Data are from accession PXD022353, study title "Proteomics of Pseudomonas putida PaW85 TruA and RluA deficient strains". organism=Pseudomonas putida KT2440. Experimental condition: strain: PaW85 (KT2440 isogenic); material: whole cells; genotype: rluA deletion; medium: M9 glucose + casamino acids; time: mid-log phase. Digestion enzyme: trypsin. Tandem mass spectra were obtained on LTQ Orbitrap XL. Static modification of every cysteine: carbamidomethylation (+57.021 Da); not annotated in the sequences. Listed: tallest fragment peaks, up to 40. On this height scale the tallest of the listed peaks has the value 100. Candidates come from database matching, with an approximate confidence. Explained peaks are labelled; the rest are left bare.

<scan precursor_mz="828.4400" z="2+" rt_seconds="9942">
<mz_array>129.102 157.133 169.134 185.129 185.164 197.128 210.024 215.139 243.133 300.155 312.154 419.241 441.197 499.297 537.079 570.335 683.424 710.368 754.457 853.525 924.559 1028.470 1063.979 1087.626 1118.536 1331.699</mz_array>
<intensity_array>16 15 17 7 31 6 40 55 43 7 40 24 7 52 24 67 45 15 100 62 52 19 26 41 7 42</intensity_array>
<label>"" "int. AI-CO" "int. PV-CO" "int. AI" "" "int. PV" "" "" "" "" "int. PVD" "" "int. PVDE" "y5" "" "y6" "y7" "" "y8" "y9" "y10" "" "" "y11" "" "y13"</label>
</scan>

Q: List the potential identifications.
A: GAPVDEYAVAIAPLGGR [secure, 99%]

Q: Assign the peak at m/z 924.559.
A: m/z 924.559 is y10: the last 10 residues (AVAIAPLGGR), charge 1+.

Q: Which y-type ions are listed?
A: y5, y6, y7, y8, y9, y10, y11 and y13.